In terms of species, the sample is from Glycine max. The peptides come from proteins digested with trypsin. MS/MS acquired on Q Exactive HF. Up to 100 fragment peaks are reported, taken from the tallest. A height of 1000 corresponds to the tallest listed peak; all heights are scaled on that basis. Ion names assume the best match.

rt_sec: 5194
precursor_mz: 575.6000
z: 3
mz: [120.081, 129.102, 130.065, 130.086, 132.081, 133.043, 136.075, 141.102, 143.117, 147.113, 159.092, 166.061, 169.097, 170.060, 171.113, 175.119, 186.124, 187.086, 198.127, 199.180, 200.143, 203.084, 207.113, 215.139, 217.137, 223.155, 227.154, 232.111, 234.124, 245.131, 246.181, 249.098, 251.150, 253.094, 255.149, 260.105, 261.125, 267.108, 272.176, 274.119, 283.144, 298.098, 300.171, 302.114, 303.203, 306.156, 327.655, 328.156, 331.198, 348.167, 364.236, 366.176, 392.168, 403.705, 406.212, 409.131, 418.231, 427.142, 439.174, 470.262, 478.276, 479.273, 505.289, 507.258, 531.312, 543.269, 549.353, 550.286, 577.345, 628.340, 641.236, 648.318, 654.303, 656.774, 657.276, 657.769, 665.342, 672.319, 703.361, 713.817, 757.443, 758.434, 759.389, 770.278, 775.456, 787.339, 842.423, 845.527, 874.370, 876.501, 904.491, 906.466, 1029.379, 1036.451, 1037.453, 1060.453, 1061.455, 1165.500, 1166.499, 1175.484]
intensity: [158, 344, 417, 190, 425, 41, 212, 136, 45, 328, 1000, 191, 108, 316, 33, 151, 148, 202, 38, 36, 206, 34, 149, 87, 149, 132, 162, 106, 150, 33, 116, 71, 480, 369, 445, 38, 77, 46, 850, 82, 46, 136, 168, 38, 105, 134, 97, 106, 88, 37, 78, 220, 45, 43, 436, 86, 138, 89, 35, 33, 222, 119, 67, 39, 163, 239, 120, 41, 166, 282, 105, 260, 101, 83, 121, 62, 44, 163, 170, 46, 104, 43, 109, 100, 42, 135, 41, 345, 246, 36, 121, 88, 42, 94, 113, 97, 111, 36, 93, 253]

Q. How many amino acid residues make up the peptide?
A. 13 residues long.

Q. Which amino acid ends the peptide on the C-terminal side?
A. Lysine (K)

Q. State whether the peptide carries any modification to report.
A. Yes, specifically carbamidomethylation on C11.

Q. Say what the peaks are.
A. 147.113 [y1], 246.181 [y2], 406.212 [y3], 543.269 [y4], 672.319 [y5], 787.339 [y6], 874.370 [y7], 1060.453 [y8], 1175.484 [y9], 656.774 [y10²⁺], 300.171 [b2], 665.342 [b5], 129.102 [y1-H2O], 130.086 [y1-NH3], 654.303 [y5-H2O], 327.655 [y5-H2O²⁺], 272.176 [a2], 364.236 [int ILH], 366.176 [int LHD], 409.131 [int EHC[+57.0215]-H2O], 427.142 [int EHC[+57.0215]], 439.174 [int HDW], 133.043 [imm(C(cam))], 159.092 [imm(W)], 657.276 [y10²⁺ 13C], 1061.455 [y8 13C]

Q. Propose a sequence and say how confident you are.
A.
1. WILHDWSDEHC[+57.0215]VK 99%